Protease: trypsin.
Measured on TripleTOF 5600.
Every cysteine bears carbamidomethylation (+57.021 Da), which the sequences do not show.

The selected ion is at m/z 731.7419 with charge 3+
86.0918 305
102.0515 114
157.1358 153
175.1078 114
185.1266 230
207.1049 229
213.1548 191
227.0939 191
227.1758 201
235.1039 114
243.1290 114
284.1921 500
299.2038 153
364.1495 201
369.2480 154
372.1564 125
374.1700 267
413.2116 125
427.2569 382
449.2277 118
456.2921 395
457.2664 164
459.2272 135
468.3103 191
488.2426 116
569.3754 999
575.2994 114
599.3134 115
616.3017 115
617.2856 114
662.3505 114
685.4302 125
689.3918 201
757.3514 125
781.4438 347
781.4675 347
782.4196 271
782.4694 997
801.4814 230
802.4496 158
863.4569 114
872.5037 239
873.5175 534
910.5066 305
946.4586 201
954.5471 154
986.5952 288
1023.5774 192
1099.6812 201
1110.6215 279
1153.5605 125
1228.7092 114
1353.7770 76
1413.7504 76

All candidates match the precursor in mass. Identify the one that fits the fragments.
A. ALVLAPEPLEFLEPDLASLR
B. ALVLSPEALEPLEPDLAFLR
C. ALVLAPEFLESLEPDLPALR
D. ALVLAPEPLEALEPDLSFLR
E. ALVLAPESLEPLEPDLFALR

C, namely ALVLAPEFLESLEPDLPALR.

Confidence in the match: 99%
Peak identities: {"456.2921": "y4", "569.3754": "y5", "781.4675": "y7", "910.5066": "y8", "1023.5774": "y9", "1110.6215": "y10", "863.4569": "y15++", "185.1266": "b2", "284.1921": "b3", "468.3103": "b5", "954.5471": "b9", "157.1358": "a2", "374.1700": "PEF internal"}